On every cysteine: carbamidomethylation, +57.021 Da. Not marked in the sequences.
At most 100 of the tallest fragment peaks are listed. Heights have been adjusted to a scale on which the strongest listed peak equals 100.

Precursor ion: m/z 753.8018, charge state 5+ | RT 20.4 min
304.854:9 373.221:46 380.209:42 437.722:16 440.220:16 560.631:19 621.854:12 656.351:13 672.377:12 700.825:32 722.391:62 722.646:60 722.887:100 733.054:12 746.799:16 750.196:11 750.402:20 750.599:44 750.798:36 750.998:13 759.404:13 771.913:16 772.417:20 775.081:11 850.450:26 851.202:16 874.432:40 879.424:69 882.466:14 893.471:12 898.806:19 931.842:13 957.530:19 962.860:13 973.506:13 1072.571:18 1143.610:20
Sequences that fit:
1) HTKPTQADPQGGIKNKEAALHVSNVAVVDSNGKPTR | 90%
Mods: none | Elemental formula: C160H266N52O53 | Calculated monoisotopic mass: 3763.9718 Da | Explained intensity: 71% | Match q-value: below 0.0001 | Measured neutral mass: 3763.973 Da
Matched peaks:
m/z 373.221: y3
m/z 672.377: y6
m/z 759.404: y7
m/z 380.209: y7++
m/z 874.432: y8
m/z 437.722: y8++
m/z 973.506: y9
m/z 1072.571: y10
m/z 1143.610: y11
m/z 621.854: y12++
m/z 722.391: y14++
m/z 771.913: y15++
m/z 560.631: y16+++
m/z 962.860: y28+++
m/z 879.424: b8
m/z 440.220: b8++
m/z 750.196: prec-H2O^5
m/z 750.402: prec-NH3^5
m/z 722.887: y14++ M+1
m/z 750.599: prec-NH3^5 M+1
m/z 750.798: prec-NH3^5 M+2
m/z 750.998: prec-NH3^5 M+3
m/z 772.417: y15++ M+1

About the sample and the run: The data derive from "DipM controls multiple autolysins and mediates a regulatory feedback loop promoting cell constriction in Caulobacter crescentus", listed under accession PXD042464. Material from Caulobacter vibrioides was analysed. Protease used: trypsin. MS instrument: Q Exactive Plus | fragmentation: HCD.